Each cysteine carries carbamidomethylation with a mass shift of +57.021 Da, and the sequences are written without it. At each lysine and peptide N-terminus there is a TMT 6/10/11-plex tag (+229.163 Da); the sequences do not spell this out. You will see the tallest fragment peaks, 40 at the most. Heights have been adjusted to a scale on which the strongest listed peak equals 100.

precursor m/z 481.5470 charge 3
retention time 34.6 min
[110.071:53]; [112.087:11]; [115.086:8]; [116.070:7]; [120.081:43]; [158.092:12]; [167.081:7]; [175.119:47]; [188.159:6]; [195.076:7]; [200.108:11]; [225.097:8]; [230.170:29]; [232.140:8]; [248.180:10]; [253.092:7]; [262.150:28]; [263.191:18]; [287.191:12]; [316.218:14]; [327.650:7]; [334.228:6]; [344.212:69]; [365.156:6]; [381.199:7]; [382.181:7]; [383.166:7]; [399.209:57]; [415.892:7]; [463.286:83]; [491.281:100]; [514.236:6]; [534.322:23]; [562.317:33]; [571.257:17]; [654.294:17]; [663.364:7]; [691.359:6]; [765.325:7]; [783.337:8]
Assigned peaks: y1 (175.119), y2 (262.150), y3 (399.209), y3++ (200.108), y4 (514.236), y5 (571.257), b1 (287.191), b2 (344.212), b3 (491.281), b4 (562.317), b5 (691.359), y1-NH3 (158.092), y3-H2O (381.199), y3-NH3 (382.181), y6-H3PO4 (654.294), y6-H3PO4++ (327.650), y7-H3PO4 (783.337), a2 (316.218), a3 (463.286), a4 (534.322), a5 (663.364), int(HS) (225.097), int(DH) (253.092), H immonium (110.071), R-NH3 immonium (112.087), F immonium (120.081), whole tag (230.170)
Proposed peptide: GGFAET[Phospho]GDHSR (0.99)
PTMs: phosphorylation on T6
Explained intensity: 87%
Bond coverage: 10 of 10
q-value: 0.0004
Protein: G patch domain-containing protein 2 (GPATCH2, Q9NW75)
Taxon: Homo sapiens
Order not shown by the fragments: none

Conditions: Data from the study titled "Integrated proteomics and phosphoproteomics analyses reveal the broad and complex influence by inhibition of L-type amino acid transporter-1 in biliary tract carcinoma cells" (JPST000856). Sample organism: Homo sapiens. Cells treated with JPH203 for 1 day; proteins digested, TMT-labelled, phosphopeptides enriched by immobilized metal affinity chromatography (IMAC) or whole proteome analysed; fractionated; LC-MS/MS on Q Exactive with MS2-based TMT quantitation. The sample: strain: KKU-100; material: biliary tract cancer cells; extract: IMAC phosphopeptide enrichment. Digested with trypsin. Instrument: Q Exactive.